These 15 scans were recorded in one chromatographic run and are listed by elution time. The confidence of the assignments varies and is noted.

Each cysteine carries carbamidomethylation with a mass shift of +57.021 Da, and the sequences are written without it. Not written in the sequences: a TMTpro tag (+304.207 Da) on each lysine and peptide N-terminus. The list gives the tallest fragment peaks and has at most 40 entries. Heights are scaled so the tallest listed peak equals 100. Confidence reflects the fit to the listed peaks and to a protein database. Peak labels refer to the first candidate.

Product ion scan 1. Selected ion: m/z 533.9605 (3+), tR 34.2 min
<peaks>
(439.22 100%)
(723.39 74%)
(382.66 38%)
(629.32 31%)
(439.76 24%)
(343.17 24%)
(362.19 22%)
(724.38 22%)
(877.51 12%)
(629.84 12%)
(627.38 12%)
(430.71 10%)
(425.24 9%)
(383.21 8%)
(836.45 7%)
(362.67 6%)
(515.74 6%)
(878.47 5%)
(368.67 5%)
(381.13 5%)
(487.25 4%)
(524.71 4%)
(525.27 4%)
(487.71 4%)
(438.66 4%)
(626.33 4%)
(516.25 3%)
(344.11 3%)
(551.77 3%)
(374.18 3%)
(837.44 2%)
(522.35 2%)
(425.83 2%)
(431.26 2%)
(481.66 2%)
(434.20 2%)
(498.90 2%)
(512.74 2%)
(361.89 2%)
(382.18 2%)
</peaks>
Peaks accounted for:
343.17,y3
626.33,y6
723.39,y7
362.19,y7++
836.45,y8
487.25,y9++
627.38,b3
382.66,b4++
877.51,b5
439.22,b5++
629.32,b9++
724.38,y7 13C
837.44,y8 13C
878.47,b5 13C
Likeliest peptide: ANHHLPPADPAR
How sure: 90%
Intensity explained: 73%

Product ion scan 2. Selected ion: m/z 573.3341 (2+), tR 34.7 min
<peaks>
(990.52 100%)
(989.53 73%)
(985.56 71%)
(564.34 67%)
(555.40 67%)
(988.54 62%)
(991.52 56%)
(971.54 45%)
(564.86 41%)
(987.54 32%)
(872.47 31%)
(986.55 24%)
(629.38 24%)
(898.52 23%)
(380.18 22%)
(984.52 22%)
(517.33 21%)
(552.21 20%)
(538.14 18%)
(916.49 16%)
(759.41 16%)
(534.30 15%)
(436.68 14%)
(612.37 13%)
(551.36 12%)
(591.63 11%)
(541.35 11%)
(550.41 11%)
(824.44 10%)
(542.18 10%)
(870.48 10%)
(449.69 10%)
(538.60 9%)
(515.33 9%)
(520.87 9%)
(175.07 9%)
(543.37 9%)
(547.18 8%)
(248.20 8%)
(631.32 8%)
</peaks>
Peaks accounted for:
175.07,y1
541.35,b2
870.48,b5
971.54,b6
564.34,precursor-H2O++
Likeliest peptide: HVISETR
How sure: 55%
Other contenders: other (45%)

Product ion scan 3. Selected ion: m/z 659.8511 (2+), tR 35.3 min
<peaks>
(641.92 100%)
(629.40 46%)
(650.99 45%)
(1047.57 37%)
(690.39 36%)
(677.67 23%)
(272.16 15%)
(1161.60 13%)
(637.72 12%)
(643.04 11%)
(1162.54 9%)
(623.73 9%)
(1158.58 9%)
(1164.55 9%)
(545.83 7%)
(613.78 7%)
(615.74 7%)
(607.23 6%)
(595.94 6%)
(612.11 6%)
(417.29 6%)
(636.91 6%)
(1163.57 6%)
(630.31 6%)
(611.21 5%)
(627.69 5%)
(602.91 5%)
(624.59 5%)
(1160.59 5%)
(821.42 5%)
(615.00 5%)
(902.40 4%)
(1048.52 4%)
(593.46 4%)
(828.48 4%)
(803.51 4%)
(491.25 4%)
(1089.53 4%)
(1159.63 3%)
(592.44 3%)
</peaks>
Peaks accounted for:
272.16,y2
828.48,y8
491.25,b2
592.44,b3
821.42,b6
1047.57,b8
803.51,b6-H2O
650.99,precursor-H2O++
1048.52,b8 13C
Likeliest peptide: GETASAPEPR
How sure: 90%
Intensity explained: 24%

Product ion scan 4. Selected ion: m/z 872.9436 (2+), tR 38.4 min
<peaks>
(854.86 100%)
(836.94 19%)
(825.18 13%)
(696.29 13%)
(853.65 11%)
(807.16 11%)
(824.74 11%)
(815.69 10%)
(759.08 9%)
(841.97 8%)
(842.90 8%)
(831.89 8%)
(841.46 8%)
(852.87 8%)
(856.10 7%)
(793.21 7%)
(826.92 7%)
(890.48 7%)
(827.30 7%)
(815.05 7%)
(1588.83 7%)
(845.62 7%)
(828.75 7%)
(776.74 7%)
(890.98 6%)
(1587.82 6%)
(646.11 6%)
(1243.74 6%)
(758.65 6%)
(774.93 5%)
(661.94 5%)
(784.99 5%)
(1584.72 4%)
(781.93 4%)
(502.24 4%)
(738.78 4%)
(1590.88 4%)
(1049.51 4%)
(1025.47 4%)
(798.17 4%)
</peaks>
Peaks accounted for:
502.24,y4
696.29,y6
825.18,y7
1025.47,y9
807.16,b5
1049.51,b7
Likeliest peptide: SAQESLEGHPETR
How sure: 90%
Intensity explained: 12%

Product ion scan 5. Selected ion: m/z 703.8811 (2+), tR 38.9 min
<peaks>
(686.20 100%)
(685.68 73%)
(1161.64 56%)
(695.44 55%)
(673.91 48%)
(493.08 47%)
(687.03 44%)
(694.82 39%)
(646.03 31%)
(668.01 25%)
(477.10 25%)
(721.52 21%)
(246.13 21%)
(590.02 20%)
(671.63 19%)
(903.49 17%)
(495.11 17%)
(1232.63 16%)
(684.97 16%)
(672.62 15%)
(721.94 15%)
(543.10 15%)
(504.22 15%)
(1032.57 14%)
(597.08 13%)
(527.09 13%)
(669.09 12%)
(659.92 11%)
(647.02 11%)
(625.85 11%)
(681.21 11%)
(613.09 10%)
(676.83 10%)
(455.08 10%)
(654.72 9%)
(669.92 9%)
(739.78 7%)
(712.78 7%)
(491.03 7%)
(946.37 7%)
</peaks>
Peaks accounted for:
246.13,y2
504.22,y4
946.37,y8
903.49,b5
1032.57,b6
1161.64,b7
1232.63,b8
694.82,precursor-H2O++
Likeliest peptide: RLEAEEEAR
How sure: 95%
Intensity explained: 20%

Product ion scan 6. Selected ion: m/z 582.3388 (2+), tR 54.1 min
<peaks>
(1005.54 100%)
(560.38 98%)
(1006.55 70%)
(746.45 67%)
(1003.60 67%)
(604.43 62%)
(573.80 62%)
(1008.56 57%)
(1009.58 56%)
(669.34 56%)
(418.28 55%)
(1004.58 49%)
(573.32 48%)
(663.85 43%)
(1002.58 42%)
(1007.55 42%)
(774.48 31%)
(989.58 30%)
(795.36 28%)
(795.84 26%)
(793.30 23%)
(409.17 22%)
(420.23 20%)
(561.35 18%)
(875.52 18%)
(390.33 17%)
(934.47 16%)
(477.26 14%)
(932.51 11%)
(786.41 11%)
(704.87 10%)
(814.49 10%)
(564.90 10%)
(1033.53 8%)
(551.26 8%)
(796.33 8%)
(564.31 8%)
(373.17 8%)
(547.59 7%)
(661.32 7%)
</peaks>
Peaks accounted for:
560.38,y5
746.45,y7
418.28,b1
604.43,b3
661.32,b4
774.48,b5
875.52,b6
989.58,b7
373.17,y3-NH3
390.33,a1
573.32,precursor-H2O++
561.35,y5 13C
Likeliest peptide: IGEGLTNR
How sure: 99%
Intensity explained: 34%

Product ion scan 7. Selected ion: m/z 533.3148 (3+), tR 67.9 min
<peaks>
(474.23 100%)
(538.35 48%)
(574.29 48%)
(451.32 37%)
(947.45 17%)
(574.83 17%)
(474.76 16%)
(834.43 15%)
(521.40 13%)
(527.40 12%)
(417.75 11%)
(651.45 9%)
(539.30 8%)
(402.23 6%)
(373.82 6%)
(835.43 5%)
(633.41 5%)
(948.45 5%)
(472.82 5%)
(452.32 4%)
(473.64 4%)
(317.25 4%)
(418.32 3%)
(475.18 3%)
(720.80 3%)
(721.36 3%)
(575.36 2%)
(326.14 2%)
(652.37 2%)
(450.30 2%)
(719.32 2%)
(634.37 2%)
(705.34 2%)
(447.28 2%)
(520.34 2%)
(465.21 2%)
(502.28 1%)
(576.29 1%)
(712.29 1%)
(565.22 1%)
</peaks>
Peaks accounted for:
451.32,y1
538.35,y2
651.45,y3
705.34,b4
834.43,b5
417.75,b5++
947.45,b6
474.23,b6++
574.29,b8++
521.40,y2-NH3
633.41,y3-H2O
373.82,y4-H2O++
527.40,precursor-H2O+++
452.32,y1 13C
539.30,y2 13C
634.37,y3-H2O 13C
652.37,y3 13C
835.43,b5 13C
948.45,b6 13C
Likeliest peptide: AAEEELLSK
How sure: 99%
Intensity explained: 81%

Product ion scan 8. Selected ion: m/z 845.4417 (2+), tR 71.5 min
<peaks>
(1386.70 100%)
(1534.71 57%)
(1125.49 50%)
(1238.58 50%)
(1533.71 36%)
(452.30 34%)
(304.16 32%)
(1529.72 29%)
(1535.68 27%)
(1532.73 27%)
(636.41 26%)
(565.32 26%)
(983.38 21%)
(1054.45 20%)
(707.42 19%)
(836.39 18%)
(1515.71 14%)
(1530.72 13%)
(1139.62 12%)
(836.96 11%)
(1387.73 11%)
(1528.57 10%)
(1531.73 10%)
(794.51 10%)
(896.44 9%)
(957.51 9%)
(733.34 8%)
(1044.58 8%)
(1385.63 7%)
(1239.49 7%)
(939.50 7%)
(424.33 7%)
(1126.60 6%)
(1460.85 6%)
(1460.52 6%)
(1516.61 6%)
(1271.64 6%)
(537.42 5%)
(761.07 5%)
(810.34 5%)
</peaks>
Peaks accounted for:
304.16,y2
733.34,y6
896.44,y7
983.38,y8
1054.45,y9
1125.49,y10
1238.58,y11
452.30,b1
565.32,b2
636.41,b3
707.42,b4
794.51,b5
957.51,b6
1044.58,b7
1271.64,b9
1386.70,b10
1515.71,b11
939.50,b6-H2O
1139.62,b8-H2O
424.33,a1
537.42,a2
836.39,precursor-H2O++
1126.60,y10 13C
1239.49,y11 13C
1387.73,b10 13C
1516.61,b11 13C
Likeliest peptide: FIAASYSINDER
How sure: 99%
Intensity explained: 68%

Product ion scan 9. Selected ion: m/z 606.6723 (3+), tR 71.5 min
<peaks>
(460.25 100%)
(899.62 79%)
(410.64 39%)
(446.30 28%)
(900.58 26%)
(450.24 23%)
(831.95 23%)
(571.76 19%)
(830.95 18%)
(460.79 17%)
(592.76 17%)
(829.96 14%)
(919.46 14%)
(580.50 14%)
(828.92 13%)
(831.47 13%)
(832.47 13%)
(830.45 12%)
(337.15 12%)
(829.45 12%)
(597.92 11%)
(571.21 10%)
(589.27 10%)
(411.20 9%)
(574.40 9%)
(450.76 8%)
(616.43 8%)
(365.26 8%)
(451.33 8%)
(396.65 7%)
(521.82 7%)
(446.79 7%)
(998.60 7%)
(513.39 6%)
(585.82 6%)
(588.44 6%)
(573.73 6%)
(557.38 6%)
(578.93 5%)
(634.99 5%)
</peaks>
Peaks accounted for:
616.43,y6
899.62,y9
450.24,y9++
573.73,y11++
513.39,b2
337.15,b3++
410.64,b4++
919.46,b5
460.25,b5++
900.58,y9 13C
Likeliest peptide: AHCFVPSVSAVALR
How sure: 90%
Intensity explained: 48%

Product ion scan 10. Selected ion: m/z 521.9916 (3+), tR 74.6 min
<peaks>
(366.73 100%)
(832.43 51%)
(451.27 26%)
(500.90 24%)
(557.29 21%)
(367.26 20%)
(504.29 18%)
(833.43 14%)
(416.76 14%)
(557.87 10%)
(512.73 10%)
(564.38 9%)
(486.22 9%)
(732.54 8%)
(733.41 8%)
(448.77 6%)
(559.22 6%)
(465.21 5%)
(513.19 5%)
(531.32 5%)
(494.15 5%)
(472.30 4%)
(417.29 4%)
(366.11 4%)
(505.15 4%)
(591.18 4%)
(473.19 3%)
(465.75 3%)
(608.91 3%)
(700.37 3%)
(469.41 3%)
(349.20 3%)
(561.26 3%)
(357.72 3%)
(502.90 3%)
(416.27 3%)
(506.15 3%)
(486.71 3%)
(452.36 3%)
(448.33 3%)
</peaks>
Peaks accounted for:
451.27,y1
564.38,y2
732.54,y4
366.73,y4++
416.27,y5++
832.43,b5
465.21,b6++
500.90,b7++
557.29,b8++
452.36,y1 13C
833.43,b5 13C
Likeliest peptide: IADEVPALK
How sure: 99%
Intensity explained: 61%

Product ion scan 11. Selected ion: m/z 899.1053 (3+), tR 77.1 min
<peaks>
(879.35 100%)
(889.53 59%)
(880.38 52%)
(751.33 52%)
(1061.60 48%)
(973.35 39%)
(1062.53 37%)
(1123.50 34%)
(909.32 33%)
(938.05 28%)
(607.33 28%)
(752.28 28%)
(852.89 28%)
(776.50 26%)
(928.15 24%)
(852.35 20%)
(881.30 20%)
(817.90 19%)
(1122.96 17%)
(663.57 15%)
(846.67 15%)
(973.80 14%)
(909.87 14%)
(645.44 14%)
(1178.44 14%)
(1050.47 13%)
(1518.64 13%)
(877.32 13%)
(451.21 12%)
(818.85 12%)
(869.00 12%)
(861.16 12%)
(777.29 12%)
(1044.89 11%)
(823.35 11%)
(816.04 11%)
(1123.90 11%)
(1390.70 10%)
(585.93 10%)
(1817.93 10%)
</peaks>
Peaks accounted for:
451.21,y3
607.33,y5
751.33,y7
879.35,y9
817.90,y16++
776.50,b5
889.53,b6
1061.60,b8
852.89,b14++
909.32,b15++
973.35,b17++
1044.89,b19++
1123.50,b21++
645.44,y13-H2O++
1178.44,y12 or b22-H2O++
752.28,y7 13C
880.38,y9 13C
1062.53,b8 13C
Likeliest peptide: EALSAIGDPDDEEGIGAGSGVEFR
How sure: 90%
Intensity explained: 67%

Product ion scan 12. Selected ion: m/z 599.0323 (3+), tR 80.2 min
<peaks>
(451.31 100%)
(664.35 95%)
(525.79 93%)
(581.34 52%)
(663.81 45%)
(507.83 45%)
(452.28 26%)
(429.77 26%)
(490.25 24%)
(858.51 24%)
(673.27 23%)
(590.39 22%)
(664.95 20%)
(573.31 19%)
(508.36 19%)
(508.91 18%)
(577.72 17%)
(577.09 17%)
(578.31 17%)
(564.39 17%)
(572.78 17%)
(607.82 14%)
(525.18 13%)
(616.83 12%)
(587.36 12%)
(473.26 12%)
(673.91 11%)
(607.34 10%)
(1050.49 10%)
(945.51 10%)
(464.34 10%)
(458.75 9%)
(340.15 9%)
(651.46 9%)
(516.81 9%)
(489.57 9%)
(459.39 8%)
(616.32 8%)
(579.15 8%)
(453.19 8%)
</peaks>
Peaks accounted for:
451.31,y1
564.39,y2
651.46,y3
458.75,b6++
508.36,b7++
573.31,b8++
616.83,b9++
673.27,b10++
607.34,b9-H2O++
663.81,b10-H2O++
452.28,y1 13C
Likeliest peptide: AIANLEVESLK
How sure: 90%
Intensity explained: 31%

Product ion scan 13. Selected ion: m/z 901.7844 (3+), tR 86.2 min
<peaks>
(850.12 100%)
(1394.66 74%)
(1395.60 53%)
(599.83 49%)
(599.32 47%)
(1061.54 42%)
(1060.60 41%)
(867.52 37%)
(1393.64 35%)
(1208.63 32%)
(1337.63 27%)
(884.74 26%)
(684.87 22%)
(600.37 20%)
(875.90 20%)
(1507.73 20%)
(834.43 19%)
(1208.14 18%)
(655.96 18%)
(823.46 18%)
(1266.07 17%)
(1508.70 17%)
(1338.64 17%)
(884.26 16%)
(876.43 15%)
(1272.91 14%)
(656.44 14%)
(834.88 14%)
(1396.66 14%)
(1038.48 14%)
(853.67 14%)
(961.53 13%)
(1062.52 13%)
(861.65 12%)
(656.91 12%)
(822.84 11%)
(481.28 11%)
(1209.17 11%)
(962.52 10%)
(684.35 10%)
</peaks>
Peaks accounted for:
1393.64,y12
822.84,y14++
961.53,b6
481.28,b6++
1060.60,b7
599.32,b8++
655.96,b9++
684.35,b10++
962.52,b6 13C
Likeliest peptide: ELGENNVHIGPSDYVAWLDDR
How sure: 90%
Intensity explained: 20%

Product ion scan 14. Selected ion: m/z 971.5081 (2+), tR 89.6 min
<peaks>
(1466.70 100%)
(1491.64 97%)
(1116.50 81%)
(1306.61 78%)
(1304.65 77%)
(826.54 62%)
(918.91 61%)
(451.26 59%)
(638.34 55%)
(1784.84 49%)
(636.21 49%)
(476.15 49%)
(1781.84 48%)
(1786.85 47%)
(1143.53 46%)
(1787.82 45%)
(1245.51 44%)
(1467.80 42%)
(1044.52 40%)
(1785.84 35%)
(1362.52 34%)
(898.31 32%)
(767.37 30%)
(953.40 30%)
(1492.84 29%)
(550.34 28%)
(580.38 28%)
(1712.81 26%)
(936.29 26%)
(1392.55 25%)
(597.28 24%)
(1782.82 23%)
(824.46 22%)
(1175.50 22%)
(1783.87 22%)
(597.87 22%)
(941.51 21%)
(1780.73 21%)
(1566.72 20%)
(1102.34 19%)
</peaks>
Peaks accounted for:
451.26,y1
550.34,y2
826.54,y4
941.51,y5
1175.50,y7
1304.65,y8
1566.72,y10
638.34,b3
767.37,b4
1116.50,b7
1245.51,b8
1392.55,b9
1491.64,b10
1492.84,b10 13C
Likeliest peptide: AFDESFDEFVK
How sure: 99%
Intensity explained: 39%

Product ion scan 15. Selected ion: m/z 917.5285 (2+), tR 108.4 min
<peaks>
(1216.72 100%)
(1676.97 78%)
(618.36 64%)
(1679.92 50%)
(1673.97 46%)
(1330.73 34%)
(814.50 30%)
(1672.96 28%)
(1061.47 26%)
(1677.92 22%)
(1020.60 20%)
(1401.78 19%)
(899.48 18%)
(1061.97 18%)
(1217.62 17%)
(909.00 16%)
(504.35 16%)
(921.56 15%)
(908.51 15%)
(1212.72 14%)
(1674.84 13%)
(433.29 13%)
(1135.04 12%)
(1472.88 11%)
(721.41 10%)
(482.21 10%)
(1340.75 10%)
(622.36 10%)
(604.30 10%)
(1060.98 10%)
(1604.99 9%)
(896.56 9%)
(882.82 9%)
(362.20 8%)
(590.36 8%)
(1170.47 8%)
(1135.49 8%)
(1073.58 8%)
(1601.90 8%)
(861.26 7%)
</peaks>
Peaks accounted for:
622.36,y5
721.41,y6
921.56,y8
1020.60,y9
1216.72,y11
1330.73,y12
1401.78,y13
1472.88,y14
362.20,b1
433.29,b2
504.35,b3
618.36,b4
814.50,b6
1212.72,b10
1340.75,b11
604.30,y5-H2O
896.56,b7-NH3
590.36,a4
908.51,precursor-H2O++
1217.62,y11 13C
Likeliest peptide: GAANPVVSLVQAFTR
How sure: 99%
Intensity explained: 52%

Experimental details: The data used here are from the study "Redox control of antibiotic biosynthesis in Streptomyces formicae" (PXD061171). The biological source of the sample is Streptomyces formicae. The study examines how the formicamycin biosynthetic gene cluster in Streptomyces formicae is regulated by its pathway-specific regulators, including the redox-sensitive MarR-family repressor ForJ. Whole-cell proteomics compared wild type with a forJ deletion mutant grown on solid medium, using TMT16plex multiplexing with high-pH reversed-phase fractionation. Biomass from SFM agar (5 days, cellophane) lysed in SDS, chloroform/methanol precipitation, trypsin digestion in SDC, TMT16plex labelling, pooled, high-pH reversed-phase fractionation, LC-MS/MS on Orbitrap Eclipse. The sample: material: whole-cell biomass; medium: SFM agar; time: 5 days growth. The peptides come from proteins digested with trypsin. Instrument = Orbitrap Eclipse; fragmentation = CID. Expect fragment mass errors of up to 0.5 m/z.